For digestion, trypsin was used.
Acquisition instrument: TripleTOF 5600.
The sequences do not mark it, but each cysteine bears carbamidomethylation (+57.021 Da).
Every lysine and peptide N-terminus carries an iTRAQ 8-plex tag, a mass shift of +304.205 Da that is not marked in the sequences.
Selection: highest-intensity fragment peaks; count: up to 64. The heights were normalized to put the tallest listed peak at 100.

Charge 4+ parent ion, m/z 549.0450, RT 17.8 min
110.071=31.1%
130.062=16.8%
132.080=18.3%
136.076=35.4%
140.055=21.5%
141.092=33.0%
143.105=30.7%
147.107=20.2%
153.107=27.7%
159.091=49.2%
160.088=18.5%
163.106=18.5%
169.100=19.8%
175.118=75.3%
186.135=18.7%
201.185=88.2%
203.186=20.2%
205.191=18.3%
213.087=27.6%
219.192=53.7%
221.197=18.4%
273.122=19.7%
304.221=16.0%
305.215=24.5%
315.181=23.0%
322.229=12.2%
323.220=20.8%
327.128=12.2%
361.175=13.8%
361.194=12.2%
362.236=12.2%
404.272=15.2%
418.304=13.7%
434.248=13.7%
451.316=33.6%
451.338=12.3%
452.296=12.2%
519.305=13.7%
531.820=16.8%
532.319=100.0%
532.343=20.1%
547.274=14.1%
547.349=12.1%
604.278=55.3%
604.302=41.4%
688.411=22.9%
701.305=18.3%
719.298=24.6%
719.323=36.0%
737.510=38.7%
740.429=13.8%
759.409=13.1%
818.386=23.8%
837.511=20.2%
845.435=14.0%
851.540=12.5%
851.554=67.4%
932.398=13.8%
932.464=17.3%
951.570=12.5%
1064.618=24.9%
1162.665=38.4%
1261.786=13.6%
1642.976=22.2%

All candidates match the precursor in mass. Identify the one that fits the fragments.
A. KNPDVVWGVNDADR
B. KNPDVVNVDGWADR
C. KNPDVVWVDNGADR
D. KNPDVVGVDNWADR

Best fit: B
A count of matched b and y ions gives 8 for A, 13 for B, 8 for C and 9 for D.

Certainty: high, 99%
Assigned peaks: 159.091 [immonium W]; 175.118 [y1]; 273.122 [y2-NH3]; 305.215 [cleaved tag]; 327.128 [internal NPD]; 361.175 [y3]; 532.319 [b4 2+]; 547.274 [y4]; 604.278 [y5]; 688.411 [b7 2+]; 701.305 [y6-H2O]; 719.323 [y6]; 737.510 [b1]; 818.386 [y7]; 851.554 [b2]; 932.398 [y8]; 1162.665 [b5]; 1261.786 [b6]